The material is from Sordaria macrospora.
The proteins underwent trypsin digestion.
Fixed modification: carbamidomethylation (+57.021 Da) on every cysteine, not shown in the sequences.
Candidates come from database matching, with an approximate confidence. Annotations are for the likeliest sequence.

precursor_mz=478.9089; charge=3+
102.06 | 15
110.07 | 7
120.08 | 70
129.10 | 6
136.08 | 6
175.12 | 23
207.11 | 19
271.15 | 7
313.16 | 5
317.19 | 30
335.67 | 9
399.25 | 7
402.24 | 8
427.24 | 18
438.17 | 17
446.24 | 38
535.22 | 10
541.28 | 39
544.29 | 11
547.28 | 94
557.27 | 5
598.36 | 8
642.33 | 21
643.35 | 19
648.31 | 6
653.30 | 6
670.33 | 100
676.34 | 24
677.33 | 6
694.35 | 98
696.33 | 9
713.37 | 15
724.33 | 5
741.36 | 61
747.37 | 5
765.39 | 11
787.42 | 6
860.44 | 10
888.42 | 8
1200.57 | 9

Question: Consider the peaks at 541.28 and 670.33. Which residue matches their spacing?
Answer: Measured gap 129.05 versus residue mass 129.04: a match to glutamate (E).

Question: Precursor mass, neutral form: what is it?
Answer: 1433.705 Da, from (m/z − 1.00728) × 3.

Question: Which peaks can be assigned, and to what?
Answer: 102.06 E immonium | 120.08 F immonium | 175.12 y1 | 271.15 b2 | 317.19 y3 | 335.67 b6^2 | 399.25 a4 | 427.24 b4 | 446.24 y4 | 541.28 b5 | 547.28 y5 | 642.33 a6 | 653.30 b6-NH3 | 670.33 b6 | 676.34 y6-H2O | 677.33 y6-NH3 | 694.35 y6 | 713.37 a7 | 724.33 b7-NH3 | 741.36 b7 | 747.37 y7-H2O | 765.39 y7 | 860.44 a8 | 888.42 b8

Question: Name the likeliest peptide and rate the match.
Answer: NRGVNEAFTEAAR (99%)

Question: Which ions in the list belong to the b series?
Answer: b2, b4, b5, b6, b7 and b8.

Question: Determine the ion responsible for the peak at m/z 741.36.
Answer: The ion observed at m/z 741.36 is b7. It represents the first 7 residues (NRGVNEA), charge 1+.

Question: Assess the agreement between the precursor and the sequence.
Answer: Theoretical m/z 478.9077; mass error +2.6 ppm.

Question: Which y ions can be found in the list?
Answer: y1, y3, y4, y5, y6 and y7.